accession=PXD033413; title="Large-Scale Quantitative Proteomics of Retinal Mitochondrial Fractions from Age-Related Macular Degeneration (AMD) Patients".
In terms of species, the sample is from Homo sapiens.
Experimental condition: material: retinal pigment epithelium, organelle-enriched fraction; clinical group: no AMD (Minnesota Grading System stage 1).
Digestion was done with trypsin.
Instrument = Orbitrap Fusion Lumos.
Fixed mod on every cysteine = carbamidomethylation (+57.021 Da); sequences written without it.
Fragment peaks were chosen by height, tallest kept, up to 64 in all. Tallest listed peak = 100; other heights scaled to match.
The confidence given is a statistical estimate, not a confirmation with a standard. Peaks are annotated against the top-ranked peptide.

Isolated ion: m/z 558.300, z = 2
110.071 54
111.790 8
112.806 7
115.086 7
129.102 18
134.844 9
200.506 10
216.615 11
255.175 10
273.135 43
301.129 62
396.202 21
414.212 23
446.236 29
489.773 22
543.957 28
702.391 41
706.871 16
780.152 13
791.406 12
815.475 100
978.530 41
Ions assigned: 446.236 -> y(4); 702.391 -> y(6) +QK; 815.475 -> y(7) +I; 978.530 -> y(8) +Y; 489.773 -> y(8)++; 301.129 -> b(2) +HY; 414.212 -> b(3) +I; 396.202 -> b(3)-H2O; 273.135 -> a(2); 110.071 -> imm. H
Best match: HYIQKPSSR, 99%
Modified residues: none
Molecular formula: C49H78N16O14
Explained intensity: 75%
Bonds covered: 4 of 8
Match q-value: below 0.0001
Observed mass: 1114.585 Da